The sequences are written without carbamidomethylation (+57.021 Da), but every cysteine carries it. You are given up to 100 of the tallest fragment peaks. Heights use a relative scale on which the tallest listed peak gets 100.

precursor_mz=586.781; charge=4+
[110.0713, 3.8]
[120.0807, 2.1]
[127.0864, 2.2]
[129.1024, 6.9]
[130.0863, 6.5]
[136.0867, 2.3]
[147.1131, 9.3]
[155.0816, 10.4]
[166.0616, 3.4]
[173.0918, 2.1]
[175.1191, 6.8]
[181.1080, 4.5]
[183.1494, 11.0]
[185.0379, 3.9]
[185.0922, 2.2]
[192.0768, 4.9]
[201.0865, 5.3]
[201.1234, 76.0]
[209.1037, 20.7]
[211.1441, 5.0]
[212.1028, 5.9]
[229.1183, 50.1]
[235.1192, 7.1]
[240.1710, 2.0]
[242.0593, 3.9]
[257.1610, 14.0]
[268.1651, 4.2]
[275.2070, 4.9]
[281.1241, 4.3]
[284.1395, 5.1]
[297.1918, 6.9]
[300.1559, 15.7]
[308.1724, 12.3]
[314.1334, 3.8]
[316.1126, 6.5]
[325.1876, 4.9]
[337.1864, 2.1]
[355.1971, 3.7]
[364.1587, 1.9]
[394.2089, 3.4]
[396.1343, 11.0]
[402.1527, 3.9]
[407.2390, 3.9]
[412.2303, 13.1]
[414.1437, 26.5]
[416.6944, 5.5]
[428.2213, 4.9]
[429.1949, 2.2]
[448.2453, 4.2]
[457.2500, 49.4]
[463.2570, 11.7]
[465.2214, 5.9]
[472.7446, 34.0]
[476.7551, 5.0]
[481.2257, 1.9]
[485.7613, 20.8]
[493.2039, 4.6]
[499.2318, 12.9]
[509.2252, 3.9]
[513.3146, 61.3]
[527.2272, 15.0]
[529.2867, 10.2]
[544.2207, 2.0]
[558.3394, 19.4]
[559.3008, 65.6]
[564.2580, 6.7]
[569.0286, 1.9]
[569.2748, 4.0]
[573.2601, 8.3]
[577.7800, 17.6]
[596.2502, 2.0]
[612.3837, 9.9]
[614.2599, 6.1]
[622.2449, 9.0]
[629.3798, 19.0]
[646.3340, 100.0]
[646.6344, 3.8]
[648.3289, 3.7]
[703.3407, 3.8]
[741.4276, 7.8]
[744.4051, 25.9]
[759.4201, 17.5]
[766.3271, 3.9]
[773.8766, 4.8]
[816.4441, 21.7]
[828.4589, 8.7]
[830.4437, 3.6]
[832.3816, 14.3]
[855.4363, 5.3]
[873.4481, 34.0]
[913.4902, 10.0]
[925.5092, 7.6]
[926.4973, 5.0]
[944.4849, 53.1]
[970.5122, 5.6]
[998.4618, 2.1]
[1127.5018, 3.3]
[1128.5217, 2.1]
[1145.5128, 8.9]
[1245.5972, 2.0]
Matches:
#1 [Carbamyl]-RDAEMPATEKDLAEDAPWKK, probability 0.90
Molecular formula: C100H158N28O35S; Calculated mass: 2343.1165 Da; Explained intensity: 20%; Backbone bonds with an ion: 8 of 19; Source protein: Filamin-A (FLNA, P21333); Location: 24-43; Order taken from the database: R1-D11, P17-W18
Marked peaks:
129.1024 y1-H2O+
130.0863 y1-NH3+
147.1131 y1+
275.2070 y2+
428.2213 y7-H2O++
472.7446 y8++
529.2867 y9++
558.3394 y4+
629.3798 y5+
744.4051 y6+
855.4363 y7-H2O+
873.4481 y7+
944.4849 y8+

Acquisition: Source organism: Homo sapiens. Fragmentation was done with HCD.